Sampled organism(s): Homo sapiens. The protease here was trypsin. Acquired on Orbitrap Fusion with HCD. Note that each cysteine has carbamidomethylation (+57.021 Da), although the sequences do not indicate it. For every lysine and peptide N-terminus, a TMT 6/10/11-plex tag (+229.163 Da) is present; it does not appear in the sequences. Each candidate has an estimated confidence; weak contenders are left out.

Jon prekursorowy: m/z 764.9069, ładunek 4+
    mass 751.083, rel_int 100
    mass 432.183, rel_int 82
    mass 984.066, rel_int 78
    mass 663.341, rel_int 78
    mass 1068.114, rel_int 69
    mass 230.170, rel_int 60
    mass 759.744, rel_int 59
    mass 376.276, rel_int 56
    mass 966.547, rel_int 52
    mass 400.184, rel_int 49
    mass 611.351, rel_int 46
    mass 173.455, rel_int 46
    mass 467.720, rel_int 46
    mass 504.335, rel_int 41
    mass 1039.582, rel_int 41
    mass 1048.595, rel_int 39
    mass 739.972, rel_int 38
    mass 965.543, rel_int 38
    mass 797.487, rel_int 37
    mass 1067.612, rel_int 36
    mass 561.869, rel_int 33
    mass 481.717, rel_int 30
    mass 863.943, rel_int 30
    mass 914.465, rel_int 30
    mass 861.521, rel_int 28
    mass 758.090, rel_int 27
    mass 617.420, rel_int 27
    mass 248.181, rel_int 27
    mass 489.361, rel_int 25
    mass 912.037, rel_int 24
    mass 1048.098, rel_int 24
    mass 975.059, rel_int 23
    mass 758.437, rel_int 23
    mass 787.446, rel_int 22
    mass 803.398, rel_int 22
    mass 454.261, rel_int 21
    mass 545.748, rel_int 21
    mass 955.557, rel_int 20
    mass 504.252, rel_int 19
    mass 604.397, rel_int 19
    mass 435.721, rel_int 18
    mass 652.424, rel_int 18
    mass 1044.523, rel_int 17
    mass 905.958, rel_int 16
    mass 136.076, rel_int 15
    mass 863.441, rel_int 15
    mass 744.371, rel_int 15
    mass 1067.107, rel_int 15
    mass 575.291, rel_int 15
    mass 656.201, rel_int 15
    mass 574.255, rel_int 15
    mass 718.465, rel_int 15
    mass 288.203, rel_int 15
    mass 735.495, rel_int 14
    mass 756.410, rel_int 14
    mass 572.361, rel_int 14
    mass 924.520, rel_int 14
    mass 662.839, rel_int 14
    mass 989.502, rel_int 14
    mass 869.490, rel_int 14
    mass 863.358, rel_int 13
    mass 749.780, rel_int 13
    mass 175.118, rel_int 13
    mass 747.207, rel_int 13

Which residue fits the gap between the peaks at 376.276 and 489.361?
A residue mass of 113.084, that of leucine or isoleucine (L/I), matches the observed gap of 113.085.

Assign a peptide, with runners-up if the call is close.
1. SHM(+15.99)M(+15.99)DVQGSTQDSAIKDFVLK: secure

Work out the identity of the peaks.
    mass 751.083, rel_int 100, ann unknown
    mass 432.183, rel_int 82, ann b5²⁺
    mass 984.066, rel_int 78, ann y14²⁺
    mass 663.341, rel_int 78, ann unknown
    mass 1068.114, rel_int 69, ann unknown
    mass 230.170, rel_int 60, ann intact tag
    mass 759.744, rel_int 59, ann unknown
    mass 376.276, rel_int 56, ann y1
    mass 966.547, rel_int 52, ann unknown
    mass 400.184, rel_int 49, ann DVQG internal
    mass 611.351, rel_int 46, ann unknown
    mass 173.455, rel_int 46, ann unknown
    mass 467.720, rel_int 46, ann unknown
    mass 504.335, rel_int 41, ann unknown
    mass 1039.582, rel_int 41, ann y15-NH3²⁺
    mass 1048.595, rel_int 39, ann y15²⁺ M+1
    mass 739.972, rel_int 38, ann y9²⁺
    mass 965.543, rel_int 38, ann unknown
    mass 797.487, rel_int 37, ann y10²⁺
    mass 1067.612, rel_int 36, ann unknown
    mass 561.869, rel_int 33, ann unknown
    mass 481.717, rel_int 30, ann b6²⁺
    mass 863.943, rel_int 30, ann unknown
    mass 914.465, rel_int 30, ann unknown
    mass 861.521, rel_int 28, ann y11²⁺
    mass 758.090, rel_int 27, ann unknown
    mass 617.420, rel_int 27, ann unknown
    mass 248.181, rel_int 27, ann unknown
    mass 489.361, rel_int 25, ann y2
    mass 912.037, rel_int 24, ann y12²⁺
    mass 1048.098, rel_int 24, ann y15²⁺
    mass 975.059, rel_int 23, ann y14-H2O²⁺
    mass 758.437, rel_int 23, ann unknown
    mass 787.446, rel_int 22, ann unknown
    mass 803.398, rel_int 22, ann unknown
    mass 454.261, rel_int 21, ann b2
    mass 545.748, rel_int 21, ann b7²⁺
    mass 955.557, rel_int 20, ann y13²⁺
    mass 504.252, rel_int 19, ann unknown
    mass 604.397, rel_int 19, ann y6²⁺
    mass 435.721, rel_int 18, ann unknown
    mass 652.424, rel_int 18, ann y7-NH3²⁺
    mass 1044.523, rel_int 17, ann unknown
    mass 905.958, rel_int 16, ann unknown
    mass 136.076, rel_int 15, ann unknown
    mass 863.441, rel_int 15, ann unknown
    mass 744.371, rel_int 15, ann unknown
    mass 1067.107, rel_int 15, ann unknown
    mass 575.291, rel_int 15, ann unknown
    mass 656.201, rel_int 15, ann unknown
    mass 574.255, rel_int 15, ann b8²⁺
    mass 718.465, rel_int 15, ann y4-NH3
    mass 288.203, rel_int 15, ann unknown
    mass 735.495, rel_int 14, ann y4
    mass 756.410, rel_int 14, ann unknown
    mass 572.361, rel_int 14, ann unknown
    mass 924.520, rel_int 14, ann unknown
    mass 662.839, rel_int 14, ann unknown
    mass 989.502, rel_int 14, ann unknown
    mass 869.490, rel_int 14, ann unknown
    mass 863.358, rel_int 13, ann b5
    mass 749.780, rel_int 13, ann unknown
    mass 175.118, rel_int 13, ann unknown
    mass 747.207, rel_int 13, ann unknown

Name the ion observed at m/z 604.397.
The signal at m/z 604.397 corresponds to y6²⁺, namely the last 6 residues (KDFVLK), charge 2+.

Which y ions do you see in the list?
y1, y2, y4, y6, y9, y10, y11, y12, y13, y14 and y15.

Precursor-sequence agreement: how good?
The calculated value is m/z 764.9054, and the resulting error is +1.9 ppm.

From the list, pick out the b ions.
b2, b5, b6, b7 and b8.